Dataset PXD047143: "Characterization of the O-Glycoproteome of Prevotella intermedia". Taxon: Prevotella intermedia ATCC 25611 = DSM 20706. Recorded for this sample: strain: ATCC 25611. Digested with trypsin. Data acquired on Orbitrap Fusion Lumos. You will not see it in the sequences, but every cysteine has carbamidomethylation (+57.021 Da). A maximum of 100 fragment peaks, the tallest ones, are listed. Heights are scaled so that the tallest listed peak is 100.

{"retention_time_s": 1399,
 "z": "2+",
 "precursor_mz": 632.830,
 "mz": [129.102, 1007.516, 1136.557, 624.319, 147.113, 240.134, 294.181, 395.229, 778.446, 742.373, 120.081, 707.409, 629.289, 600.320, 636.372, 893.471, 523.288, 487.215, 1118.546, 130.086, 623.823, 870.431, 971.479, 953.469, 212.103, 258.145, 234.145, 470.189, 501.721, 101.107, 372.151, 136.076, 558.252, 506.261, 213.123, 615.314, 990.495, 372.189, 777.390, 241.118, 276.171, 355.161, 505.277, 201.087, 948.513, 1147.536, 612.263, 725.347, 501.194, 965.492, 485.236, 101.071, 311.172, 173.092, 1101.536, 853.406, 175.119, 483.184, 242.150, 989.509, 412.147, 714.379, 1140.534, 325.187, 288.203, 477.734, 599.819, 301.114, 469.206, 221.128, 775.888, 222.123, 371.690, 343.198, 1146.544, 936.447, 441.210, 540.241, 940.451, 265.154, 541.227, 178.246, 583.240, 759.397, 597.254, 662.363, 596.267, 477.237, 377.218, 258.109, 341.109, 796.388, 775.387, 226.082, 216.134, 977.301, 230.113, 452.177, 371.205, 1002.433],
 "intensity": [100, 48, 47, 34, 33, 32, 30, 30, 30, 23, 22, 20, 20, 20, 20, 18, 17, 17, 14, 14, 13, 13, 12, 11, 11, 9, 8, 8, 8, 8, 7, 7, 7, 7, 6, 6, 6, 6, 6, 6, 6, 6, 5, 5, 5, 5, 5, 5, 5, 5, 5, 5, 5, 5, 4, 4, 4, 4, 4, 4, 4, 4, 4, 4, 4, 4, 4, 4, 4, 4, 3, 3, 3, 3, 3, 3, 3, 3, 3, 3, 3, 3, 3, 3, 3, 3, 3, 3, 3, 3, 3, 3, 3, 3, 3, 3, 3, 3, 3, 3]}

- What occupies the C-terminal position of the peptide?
  Lysine, written K.

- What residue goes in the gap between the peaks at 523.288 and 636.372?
  The difference is 113.084, which corresponds to leucine or isoleucine (L/I), residue mass 113.084.

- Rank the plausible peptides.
  1. KENDAALQTFK (prob. 0.99)

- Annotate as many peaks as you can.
  147.113: y1 +K | 294.181: y2 +F | 395.229: y3 +T | 523.288: y4 +Q | 636.372: y5 +L | 707.409: y6 +A | 778.446: y7 +A | 893.471: y8 +D | 1007.516: y9 +N | 1136.557: y10 +E | 258.145: b2 +KE | 372.189: b3 +N | 487.215: b4 +D | 558.252: b5 +A | 629.289: b6 +A | 742.373: b7 +L | 371.690: b7 2+ | 870.431: b8 +Q | 971.479: b9 +T | 1118.546: b10 +F | 129.102: y1-H2O | 130.086: y1-NH3 | 276.171: y2-H2O | 377.218: y3-H2O | 505.277: y4-H2O | 506.261: y4-NH3 | 989.509: y9-H2O | 990.495: y9-NH3 | 240.134: b2-H2O | 241.118: b2-NH3 | 355.161: b3-NH3 | 469.206: b4-H2O | 470.189: b4-NH3 | 540.241: b5-H2O | 541.227: b5-NH3 | 612.263: b6-NH3 | 725.347: b7-NH3 | 853.406: b8-NH3 | 953.469: b9-H2O | 477.237: b9-H2O 2+ | 477.734: b9-NH3 2+ | 101.107: a1 | 714.379: a7 | 623.823: precursor-H2O 2+ | 624.319: precursor-NH3 2+ | 212.103: QT-H2O internal | 230.113: QT internal | 242.150: LQ internal | 258.109: DAA internal | 301.114: NDA internal | 325.187: LQT-H2O internal | 343.198: LQT internal | 372.151: NDAA internal | 101.071: immonium Q | 120.081: immonium F

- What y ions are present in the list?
  y1, y2, y3, y4, y5, y6, y7, y8, y9 and y10.

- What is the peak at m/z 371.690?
  m/z 371.690 is b7 2+: the first 7 residues (KENDAAL), charge 2+.

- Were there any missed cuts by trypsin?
  The missed-cleavage count is 1, with no cut after K1.